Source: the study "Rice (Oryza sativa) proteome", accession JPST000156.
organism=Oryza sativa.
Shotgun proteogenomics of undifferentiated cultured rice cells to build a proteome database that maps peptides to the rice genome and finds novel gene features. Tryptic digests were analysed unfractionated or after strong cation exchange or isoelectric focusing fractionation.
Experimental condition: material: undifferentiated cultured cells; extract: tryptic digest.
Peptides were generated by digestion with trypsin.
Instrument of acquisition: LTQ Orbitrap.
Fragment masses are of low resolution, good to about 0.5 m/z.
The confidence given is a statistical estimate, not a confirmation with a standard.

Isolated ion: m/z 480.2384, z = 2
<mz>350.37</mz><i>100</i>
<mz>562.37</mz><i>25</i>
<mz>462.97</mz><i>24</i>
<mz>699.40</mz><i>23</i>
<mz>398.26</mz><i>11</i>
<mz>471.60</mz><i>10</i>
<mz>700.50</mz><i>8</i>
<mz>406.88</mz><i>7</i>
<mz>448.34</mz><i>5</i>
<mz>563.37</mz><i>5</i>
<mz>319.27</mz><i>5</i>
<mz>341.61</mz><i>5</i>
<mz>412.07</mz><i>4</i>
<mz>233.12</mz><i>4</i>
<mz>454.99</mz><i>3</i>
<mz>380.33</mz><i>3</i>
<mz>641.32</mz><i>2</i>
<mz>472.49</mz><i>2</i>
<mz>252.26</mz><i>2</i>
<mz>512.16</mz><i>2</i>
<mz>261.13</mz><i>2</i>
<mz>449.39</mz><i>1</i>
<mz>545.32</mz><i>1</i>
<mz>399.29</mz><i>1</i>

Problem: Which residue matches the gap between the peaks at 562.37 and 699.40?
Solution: The gap amounts to 137.03; the matching residue is histidine (H) at residue mass 137.06.

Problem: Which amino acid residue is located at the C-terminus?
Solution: R, arginine.

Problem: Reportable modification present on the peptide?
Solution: None to report.

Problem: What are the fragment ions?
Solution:
* 319.27 = y3
* 448.34 = y4
* 562.37 = y5
* 699.40 = y6
* 350.37 = y6²⁺
* 406.88 = y7²⁺
* 398.26 = b3
* 641.32 = b5
* 380.33 = b3-H2O
* 233.12 = a2
* 471.60 = parent-H2O²⁺
* 399.29 = b3+i
* 449.39 = y4+i
* 563.37 = y5+i
* 700.50 = y6+i

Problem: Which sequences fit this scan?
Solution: FIHNESGR (99%)